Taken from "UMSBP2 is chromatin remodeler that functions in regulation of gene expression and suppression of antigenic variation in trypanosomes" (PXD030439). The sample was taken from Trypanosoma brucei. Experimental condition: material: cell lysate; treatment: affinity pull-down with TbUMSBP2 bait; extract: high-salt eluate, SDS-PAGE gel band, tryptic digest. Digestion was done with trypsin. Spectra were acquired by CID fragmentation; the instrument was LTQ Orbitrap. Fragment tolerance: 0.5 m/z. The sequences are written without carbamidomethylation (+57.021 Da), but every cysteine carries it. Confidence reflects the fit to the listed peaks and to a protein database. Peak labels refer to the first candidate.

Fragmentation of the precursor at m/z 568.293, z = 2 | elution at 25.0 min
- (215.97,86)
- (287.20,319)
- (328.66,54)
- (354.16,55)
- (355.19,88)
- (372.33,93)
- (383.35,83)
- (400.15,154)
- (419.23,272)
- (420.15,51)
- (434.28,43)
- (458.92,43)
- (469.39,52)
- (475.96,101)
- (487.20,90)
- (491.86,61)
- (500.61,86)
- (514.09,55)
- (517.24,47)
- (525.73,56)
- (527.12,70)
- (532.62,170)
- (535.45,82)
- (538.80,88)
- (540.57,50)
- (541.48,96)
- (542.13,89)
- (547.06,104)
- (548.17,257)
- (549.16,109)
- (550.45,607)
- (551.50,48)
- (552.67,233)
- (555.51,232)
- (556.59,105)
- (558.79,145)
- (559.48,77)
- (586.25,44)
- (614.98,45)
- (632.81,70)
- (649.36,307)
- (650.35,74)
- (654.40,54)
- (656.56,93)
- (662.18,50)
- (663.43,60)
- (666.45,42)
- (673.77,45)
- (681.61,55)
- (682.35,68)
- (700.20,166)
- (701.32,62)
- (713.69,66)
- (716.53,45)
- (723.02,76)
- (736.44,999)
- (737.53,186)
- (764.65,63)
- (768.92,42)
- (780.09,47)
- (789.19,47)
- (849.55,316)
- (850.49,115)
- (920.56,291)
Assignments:
mz,ion
736.44,y6
287.20,b3
849.55,y7
649.36,y5
920.56,y8
419.23,y3
548.17,y4
737.53,y6 isotope
700.20,b7-NH3
400.15,b4
850.49,y7 isotope
549.16,y4 isotope
372.33,a4
487.20,b5
215.97,b2
383.35,b4-NH3
650.35,y5 isotope
701.32,b7-NH3 isotope
469.39,b5-H2O
420.15,y3 isotope
Ranked matches:
1) TNAISTEPFR (almost certain)
Cleavages seen: 6 of 9
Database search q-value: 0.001
Protein's organism: Trypanosoma brucei
Observed mass: 1134.571 Da